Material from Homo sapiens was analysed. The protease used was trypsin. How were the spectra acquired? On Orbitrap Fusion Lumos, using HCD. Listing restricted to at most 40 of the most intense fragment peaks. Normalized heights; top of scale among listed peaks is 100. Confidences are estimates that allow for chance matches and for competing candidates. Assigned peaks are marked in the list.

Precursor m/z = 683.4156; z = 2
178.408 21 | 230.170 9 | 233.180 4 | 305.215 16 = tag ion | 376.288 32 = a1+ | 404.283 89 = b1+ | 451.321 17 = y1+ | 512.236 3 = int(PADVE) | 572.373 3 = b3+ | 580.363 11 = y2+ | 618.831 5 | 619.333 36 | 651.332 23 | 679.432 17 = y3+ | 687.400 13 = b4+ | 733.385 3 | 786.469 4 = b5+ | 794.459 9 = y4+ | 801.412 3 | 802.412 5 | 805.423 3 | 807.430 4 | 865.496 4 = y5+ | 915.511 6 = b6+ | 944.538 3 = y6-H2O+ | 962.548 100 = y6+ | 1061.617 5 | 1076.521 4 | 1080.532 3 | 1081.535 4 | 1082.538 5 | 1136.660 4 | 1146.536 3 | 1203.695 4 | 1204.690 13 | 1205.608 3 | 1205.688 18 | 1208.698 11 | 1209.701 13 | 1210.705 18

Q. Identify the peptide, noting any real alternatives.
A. (+304.21)-VPADVEK(+304.21)
Est. probability: 99%

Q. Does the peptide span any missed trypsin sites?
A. None were missed.

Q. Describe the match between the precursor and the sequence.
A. Theoretical m/z 683.4153; mass error +0.4 ppm.